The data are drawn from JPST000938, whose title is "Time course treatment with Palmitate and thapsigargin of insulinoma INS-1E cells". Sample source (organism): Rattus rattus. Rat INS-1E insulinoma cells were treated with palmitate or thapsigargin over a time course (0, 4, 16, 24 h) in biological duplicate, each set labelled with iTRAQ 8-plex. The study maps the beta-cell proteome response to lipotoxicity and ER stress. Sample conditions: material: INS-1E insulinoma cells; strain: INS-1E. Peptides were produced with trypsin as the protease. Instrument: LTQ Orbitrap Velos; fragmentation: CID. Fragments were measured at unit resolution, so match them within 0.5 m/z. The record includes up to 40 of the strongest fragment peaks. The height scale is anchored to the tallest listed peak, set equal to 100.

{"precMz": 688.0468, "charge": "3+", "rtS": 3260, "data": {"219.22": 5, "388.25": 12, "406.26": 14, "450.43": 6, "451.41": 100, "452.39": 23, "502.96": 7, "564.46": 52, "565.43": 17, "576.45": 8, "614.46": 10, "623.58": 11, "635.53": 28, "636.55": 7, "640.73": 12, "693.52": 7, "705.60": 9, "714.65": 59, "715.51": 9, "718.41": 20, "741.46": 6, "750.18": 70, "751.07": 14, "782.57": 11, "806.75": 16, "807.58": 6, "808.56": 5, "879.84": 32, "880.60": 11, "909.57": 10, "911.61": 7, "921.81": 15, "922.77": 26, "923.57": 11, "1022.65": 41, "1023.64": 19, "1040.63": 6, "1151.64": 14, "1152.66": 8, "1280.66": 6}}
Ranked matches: {"(+304.21)-FLQDTIEEM(+15.99)ALK(+304.21)": 0.99}
Modified residues: an iTRAQ 8-plex tag on the N-terminus, oxidation on M9 and an iTRAQ 8-plex tag on K12 | Monoisotopic mass: 2061.1278 Da | Matched intensity: 67% | Backbone bonds with an ion: 9 of 11 | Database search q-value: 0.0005 | Measured neutral mass: 2061.119 Da | Order not fixed by the main ion series: F1-Q3
Annotated peaks: y1 at 451.41 | b6-H2O++ at 502.96 | y2 at 564.46 | b7++ at 576.45 | y3 at 635.53 | y3 iso1 at 636.55 | b8++ at 640.73 | b3 at 693.52 | b9-H2O++ at 705.60 | b9++ at 714.65 | b10++ at 750.18 | y4 at 782.57 | b11++ at 806.75 | b4 at 808.56 | b5 at 909.57 | y5 at 911.61 | b6 at 1022.65 | b6 iso1 at 1023.64 | y6 at 1040.63 | b7 at 1151.64 | b7 iso1 at 1152.66 | b8 at 1280.66